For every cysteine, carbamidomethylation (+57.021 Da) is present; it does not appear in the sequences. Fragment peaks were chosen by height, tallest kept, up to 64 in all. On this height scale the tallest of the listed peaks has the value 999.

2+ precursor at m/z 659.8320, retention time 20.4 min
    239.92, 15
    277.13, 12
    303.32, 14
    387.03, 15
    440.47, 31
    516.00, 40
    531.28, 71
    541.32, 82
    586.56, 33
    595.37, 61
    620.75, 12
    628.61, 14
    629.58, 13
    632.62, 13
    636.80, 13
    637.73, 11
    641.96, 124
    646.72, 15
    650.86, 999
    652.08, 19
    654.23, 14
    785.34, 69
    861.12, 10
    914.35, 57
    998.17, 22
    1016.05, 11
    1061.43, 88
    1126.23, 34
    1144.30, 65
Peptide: EQFEMLTHKR
Estimated confidence: 0.99
Modified residues: none; Elemental formula: C57H91N17O17S; Monoisotopic mass: 1317.6500 Da; Precursor mass error: -0.4 ppm; Matched intensity: 80%; Bond coverage: 6 of 9; Source protein: Small ribosomal subunit protein uS10 (rpsJ, A0A2T5IPA1); Position in protein: 63-72; Order not shown by the fragments: M5-L6, T7-K9
Fragment assignments: 541.32 = y4 | 785.34 = y6 | 914.35 = y7 | 1061.43 = y8 | 531.28 = y8++ | 595.37 = y9++ | 1144.30 = b9 | 516.00 = b4-H2O | 998.17 = b8-H2O | 1126.23 = b9-H2O | 650.86 = prec-H2O++

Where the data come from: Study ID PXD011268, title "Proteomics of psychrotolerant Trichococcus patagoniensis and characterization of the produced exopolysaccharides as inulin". This sample is of Trichococcus patagoniensis origin. Sample details: strain: DSM 18806T; material: cells; treatment: growth at 30 °C; extract: French press lysate, in-gel tryptic digest; fraction: gel slice d. The peptides come from proteins digested with trypsin. Instrument and fragmentation method: LTQ Orbitrap, CID. Low-resolution MS/MS; allow 0.5 m/z on fragment masses.